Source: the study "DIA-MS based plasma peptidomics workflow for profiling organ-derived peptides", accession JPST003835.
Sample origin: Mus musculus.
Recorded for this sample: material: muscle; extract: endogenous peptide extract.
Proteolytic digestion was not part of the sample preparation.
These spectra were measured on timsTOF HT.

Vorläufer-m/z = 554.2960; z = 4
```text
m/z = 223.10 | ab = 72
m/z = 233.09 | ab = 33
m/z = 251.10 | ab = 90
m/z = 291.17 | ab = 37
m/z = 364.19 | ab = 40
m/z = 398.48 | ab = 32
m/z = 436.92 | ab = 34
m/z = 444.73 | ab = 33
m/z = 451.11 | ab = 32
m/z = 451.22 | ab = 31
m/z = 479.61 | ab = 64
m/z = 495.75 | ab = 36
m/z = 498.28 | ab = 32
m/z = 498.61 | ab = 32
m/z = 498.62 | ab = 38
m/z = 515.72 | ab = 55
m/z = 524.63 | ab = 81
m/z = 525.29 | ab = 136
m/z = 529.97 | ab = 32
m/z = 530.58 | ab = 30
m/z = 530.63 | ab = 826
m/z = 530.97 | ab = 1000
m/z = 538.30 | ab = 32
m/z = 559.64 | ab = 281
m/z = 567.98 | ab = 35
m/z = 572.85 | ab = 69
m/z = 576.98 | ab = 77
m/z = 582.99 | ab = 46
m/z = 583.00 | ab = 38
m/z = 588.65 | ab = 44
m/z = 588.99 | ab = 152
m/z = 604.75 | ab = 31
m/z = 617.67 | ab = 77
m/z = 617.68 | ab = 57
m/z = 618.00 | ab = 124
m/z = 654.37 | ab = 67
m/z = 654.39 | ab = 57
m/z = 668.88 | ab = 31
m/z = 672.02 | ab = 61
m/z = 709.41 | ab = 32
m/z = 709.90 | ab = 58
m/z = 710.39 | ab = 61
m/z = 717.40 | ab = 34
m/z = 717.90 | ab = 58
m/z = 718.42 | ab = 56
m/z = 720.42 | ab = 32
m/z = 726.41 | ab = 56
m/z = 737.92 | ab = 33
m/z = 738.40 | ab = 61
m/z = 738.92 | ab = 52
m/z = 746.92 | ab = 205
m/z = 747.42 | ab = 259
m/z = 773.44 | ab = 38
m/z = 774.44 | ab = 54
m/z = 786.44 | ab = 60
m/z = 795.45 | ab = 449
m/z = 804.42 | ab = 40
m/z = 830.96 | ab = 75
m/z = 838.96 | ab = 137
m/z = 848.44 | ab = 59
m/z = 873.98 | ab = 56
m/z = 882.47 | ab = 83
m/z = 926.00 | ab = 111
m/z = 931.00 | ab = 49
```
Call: SLYSSSPGGAYVTRSSAVRLR
Chance of being right: 0.90
Other contenders: n/a
Chemical formula: C95H156N30O31 | Theoretical neutral mass: 2213.1553 Da | Precursor mass error: -0.2 ppm | Share of listed intensity explained: 69% | Bond coverage: 9 of 20 | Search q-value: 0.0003 | Precursor neutral mass: 2213.155 Da
Annotation:
233.09	int. YS-18
251.10	int. YS
364.19	b3
451.22	b4
498.28	y14(3+)
530.63	y15(3+)
530.97	y15(3+)+i
559.64	y16(3+)
572.85	y10(2+)
588.65	y17(3+)
617.67	y18(3+)
618.00	y18(3+)+i
654.39	y11(2+)
672.02	y19(3+)
709.41	y13-18(2+)
709.90	y13-17(2+)
718.42	y13(2+)
737.92	y14-18(2+)
738.40	y14-17(2+)
746.92	y14(2+)
747.42	y14(2+)+i
786.44	y15-18(2+)
795.45	y15(2+)
838.96	y16(2+)
882.47	y17(2+)
926.00	y18(2+)